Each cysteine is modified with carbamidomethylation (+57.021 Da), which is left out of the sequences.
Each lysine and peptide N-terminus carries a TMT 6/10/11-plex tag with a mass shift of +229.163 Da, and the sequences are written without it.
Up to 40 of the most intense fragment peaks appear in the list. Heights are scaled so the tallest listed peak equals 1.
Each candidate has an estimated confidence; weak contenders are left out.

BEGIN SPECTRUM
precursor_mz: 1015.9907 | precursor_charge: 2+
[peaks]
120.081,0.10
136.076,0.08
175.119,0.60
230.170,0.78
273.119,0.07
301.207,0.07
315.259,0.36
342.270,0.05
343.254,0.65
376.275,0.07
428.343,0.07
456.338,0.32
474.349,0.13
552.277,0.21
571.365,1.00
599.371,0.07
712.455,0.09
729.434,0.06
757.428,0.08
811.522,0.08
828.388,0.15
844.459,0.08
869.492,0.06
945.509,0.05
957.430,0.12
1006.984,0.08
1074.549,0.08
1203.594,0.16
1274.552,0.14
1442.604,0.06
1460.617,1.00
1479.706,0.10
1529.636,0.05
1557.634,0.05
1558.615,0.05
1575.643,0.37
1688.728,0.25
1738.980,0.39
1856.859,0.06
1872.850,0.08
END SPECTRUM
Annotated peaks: 175.119 is y1 +R, 552.277 is y4 +YVD, 828.388 is y6 +FE, 957.430 is y7 +E, 1274.552 is y10 +STE, 1460.617 is y12 +GE, 1575.643 is y13 +N(deam), 1688.728 is y14 +L, 343.254 is b1 +I, 456.338 is b2 +L, 571.365 is b3 +N(deam), 757.428 is b5 +GE, 844.459 is b6 +S, 945.509 is b7 +T, 1074.549 is b8 +E, 1203.594 is b9 +E, 1479.706 is b11 +FE, 1856.859 is b14 +YVD, 273.119 is y2-NH3, 1442.604 is y12-H2O, 1557.634 is y13-H2O, 1558.615 is y13-NH3, 315.259 is a1, 428.343 is a2, 729.434 is a5, 1006.984 is precursor-H2O++, 120.081 is immonium F, 136.076 is immonium Y, 230.170 is tag ion
Potential peptides:
  ILN(deam)GESTEEFEYVDR (confident, 99%)
Formula: C86[13C]4H136N19[15N]O33 | Error: -0.7 ppm | Share of listed intensity explained: 86% | Measured neutral mass: 2029.967 Da | Order not shown by the fragments: G4-E5, F10-E11, Y12-D14

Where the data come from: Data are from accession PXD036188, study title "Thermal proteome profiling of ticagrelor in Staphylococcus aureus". Sample organism: Staphylococcus aureus. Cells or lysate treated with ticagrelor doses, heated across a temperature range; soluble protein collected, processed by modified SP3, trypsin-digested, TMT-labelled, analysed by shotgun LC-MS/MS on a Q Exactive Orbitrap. Sample details: tmt mix: ticagrelor doses and temperatures (2D thermal proteome profiling). Protein digestion was performed with trypsin. MS used: Q Exactive.